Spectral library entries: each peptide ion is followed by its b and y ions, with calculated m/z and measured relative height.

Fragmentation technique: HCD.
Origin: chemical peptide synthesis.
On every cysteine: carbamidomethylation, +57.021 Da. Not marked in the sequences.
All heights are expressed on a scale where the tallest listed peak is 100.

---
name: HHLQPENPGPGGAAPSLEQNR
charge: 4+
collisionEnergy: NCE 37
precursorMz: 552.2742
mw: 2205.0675
ms2:
  175.119: 19  # y1
  258.638: 9  # b4++
  275.125: 42  # b2
  289.162: 9  # y2
  307.164: 3  # b5++
  330.177: 3  # y5++
  371.685: 5  # b6++
  388.209: 15  # b3
  417.220: 41  # y3
  422.220: 52  # y7++
  428.707: 18  # b7++
  457.738: 3  # y8++
  477.233: 2  # b8++
  505.744: 21  # b9++
  516.268: 92  # b4
  546.263: 62  # y4
  554.270: 3  # b10++
  582.781: 6  # b11++
  597.292: 5  # b18+++
  598.805: 5  # y12++
  611.292: 11  # b12++
  646.810: 9  # b13++
  659.347: 44  # y5
  675.842: 5  # y14++
  682.329: 5  # b14++
  742.363: 16  # b6
  746.379: 75  # y6
  843.432: 100  # y7
  856.406: 55  # b7
  914.469: 12  # y8
  1010.480: 20  # b9
  1042.528: 3  # y10
  1099.549: 8  # y11
  1196.602: 2  # y12
  1253.623: 2  # y13

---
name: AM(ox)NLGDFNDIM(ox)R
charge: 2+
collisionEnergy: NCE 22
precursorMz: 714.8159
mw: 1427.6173
ms2:
  175.119: 8  # y1
  219.080: 31  # b2
  322.154: 11  # y2
  333.123: 39  # b3
  435.238: 7  # y3
  446.207: 46  # b4
  503.228: 5  # b5
  548.758: 1  # y9++
  550.265: 10  # y4
  605.780: 15  # y10++
  618.255: 9  # b6
  664.308: 18  # y5
  679.297: 8  # y11++
  765.324: 4  # b7
  811.377: 22  # y6
  879.367: 2  # b8
  926.404: 14  # y7
  983.425: 100  # y8
  994.393: 3  # b9
  1096.509: 15  # y9
  1107.478: 3  # b10
  1210.552: 39  # y10
  1254.513: 2  # b11

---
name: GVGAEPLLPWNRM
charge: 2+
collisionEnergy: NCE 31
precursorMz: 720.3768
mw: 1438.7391
ms2:
  150.058: 1  # y1
  157.097: 4  # b2
  214.119: 12  # b3
  285.156: 10  # b4
  408.713: 2  # y6++
  414.198: 13  # b5
  420.202: 2  # y3
  511.251: 1  # b6
  513.781: 16  # y8++
  606.282: 2  # y4
  624.335: 4  # b7
  703.334: 86  # y5
  737.419: 10  # b8
  816.419: 14  # y6
  929.503: 5  # y7
  1026.555: 100  # y8
  1155.598: 12  # y9
  1226.635: 1  # y10
  1283.656: 5  # y11

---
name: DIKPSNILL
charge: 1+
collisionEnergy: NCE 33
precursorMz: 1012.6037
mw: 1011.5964
ms2:
  229.118: 4  # b2
  245.186: 5  # y2
  357.213: 8  # b3
  454.266: 15  # b4
  472.313: 2  # y4
  541.298: 12  # b5
  559.345: 2  # y5
  655.341: 19  # b6
  656.398: 100  # y6
  768.425: 45  # b7
  784.493: 39  # y7
  881.509: 19  # b8
  897.577: 12  # y8

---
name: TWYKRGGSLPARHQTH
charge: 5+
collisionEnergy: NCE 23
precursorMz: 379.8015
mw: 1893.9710
ms2:
  129.066: 3  # y2++
  156.077: 15  # y1
  257.124: 3  # y2
  282.816: 41  # y7+++
  288.134: 14  # b2
  312.828: 2  # b8+++
  339.675: 2  # y5++
  375.194: 19  # y6++
  423.720: 100  # y7++
  425.222: 2  # b7++
  439.569: 2  # y12+++
  468.738: 21  # b8++
  482.268: 6  # y13+++
  504.272: 2  # b13+++
  525.280: 6  # b9++
  536.622: 4  # y14+++

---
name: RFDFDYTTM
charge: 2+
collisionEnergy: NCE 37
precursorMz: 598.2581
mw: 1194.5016
ms2:
  150.058: 30  # y1
  251.106: 25  # y2
  304.177: 2  # b2
  419.204: 21  # b3
  566.272: 9  # b4
  681.299: 100  # b5
  844.362: 15  # b6
  945.410: 6  # b7
  1046.458: 2  # b8

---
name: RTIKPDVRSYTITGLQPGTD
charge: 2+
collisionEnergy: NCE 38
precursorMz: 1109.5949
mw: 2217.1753
ms2:
  235.092: 10  # y2
  258.156: 4  # b2
  292.114: 6  # y3
  371.240: 7  # b3
  389.167: 50  # y4
  499.335: 14  # b4
  517.225: 2  # y5
  659.367: 4  # b11++
  711.415: 100  # b6
  794.944: 8  # b14++
  810.483: 3  # b7
  851.486: 14  # b15++
  915.515: 17  # b16++
  1043.076: 4  # b19++
  1507.775: 28  # y14

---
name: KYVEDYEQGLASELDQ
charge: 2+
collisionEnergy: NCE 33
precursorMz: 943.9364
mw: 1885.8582
ms2:
  147.076: 100  # y1
  262.103: 85  # y2
  292.166: 6  # b2
  375.187: 17  # y3
  391.234: 11  # b3
  504.230: 3  # y4
  520.277: 9  # b4
  528.238: 5  # b8++
  556.748: 15  # b9++
  591.262: 7  # y5
  613.290: 5  # b10++
  635.304: 14  # b5
  662.299: 4  # y6
  798.367: 15  # b6
  927.409: 18  # b7
  1055.468: 11  # b8
  1112.490: 25  # b9
  1225.573: 18  # b10
  1296.611: 13  # b11
  1383.643: 4  # b12
  1512.685: 3  # b13

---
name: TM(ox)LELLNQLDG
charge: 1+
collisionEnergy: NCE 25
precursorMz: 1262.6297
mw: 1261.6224
ms2:
  249.090: 11  # b2
  362.174: 14  # b3
  432.209: 7  # y4
  491.217: 45  # b4
  546.252: 21  # y5
  604.301: 89  # b5
  659.336: 30  # y6
  717.385: 100  # b6
  772.420: 27  # y7
  831.428: 45  # b7
  901.463: 8  # y8
  959.487: 95  # b8
  1014.547: 10  # y9
  1072.571: 69  # b9
  1187.598: 23  # b10

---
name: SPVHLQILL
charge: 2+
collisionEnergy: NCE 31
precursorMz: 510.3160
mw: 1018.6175
ms2:
  132.102: 25  # y1
  245.186: 33  # y2
  331.685: 23  # b6++
  388.227: 9  # b7++
  421.219: 14  # b4
  534.303: 23  # b5
  662.362: 97  # b6
  775.446: 100  # b7
  888.530: 15  # b8

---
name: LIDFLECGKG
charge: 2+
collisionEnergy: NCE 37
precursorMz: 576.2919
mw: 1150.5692
ms2:
  204.134: 26  # y2
  227.175: 39  # b2
  261.156: 29  # y3
  342.202: 29  # b3
  421.186: 100  # y4
  550.229: 48  # y5
  663.313: 35  # y6
  810.381: 32  # y7
  925.408: 86  # y8
  1038.492: 17  # y9

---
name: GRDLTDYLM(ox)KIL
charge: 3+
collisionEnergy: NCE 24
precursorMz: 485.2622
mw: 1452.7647
ms2:
  132.102: 52  # y1
  214.130: 1  # b2
  245.186: 5  # y2
  260.662: 3  # y4++
  272.148: 12  # b5++
  317.204: 25  # y5++
  329.157: 3  # b3
  329.661: 14  # b6++
  373.281: 13  # y3
  398.736: 24  # y6++
  411.193: 24  # b7++
  442.241: 16  # b4
  456.249: 2  # y7++
  467.735: 11  # b8++
  520.316: 67  # y4
  541.253: 6  # b9++
  543.289: 19  # b5
  605.300: 24  # b10++
  633.400: 45  # y5
  658.315: 89  # b6
  661.842: 100  # b11++
  796.464: 14  # y6
  821.379: 59  # b7
  911.491: 7  # y7
  934.463: 11  # b8
  1081.498: 16  # b9
  1209.593: 6  # b10

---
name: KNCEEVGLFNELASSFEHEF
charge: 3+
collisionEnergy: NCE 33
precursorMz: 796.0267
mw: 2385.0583
ms2:
  166.086: 13  # y1
  243.145: 7  # b2
  295.129: 4  # y2
  331.134: 3  # b5++
  380.668: 3  # b6++
  398.169: 2  # y6++
  403.176: 5  # b3
  409.179: 11  # b7++
  432.188: 100  # y3
  441.685: 1  # y7++
  465.721: 10  # b8++
  532.218: 9  # b4
  539.255: 7  # b9++
  561.230: 28  # y4
  596.277: 6  # b10++
  655.288: 1  # y11++
  660.798: 59  # b11++
  708.299: 20  # y5
  760.329: 40  # b6
  795.331: 27  # y6
  817.351: 45  # b7
  882.363: 60  # y7
  913.425: 7  # b16++
  930.435: 69  # b8
  953.400: 68  # y8
  1066.484: 25  # y9
  1077.503: 23  # b9
  1191.546: 7  # b10
  1195.527: 5  # y10
  1309.570: 2  # y11
  1320.589: 6  # b11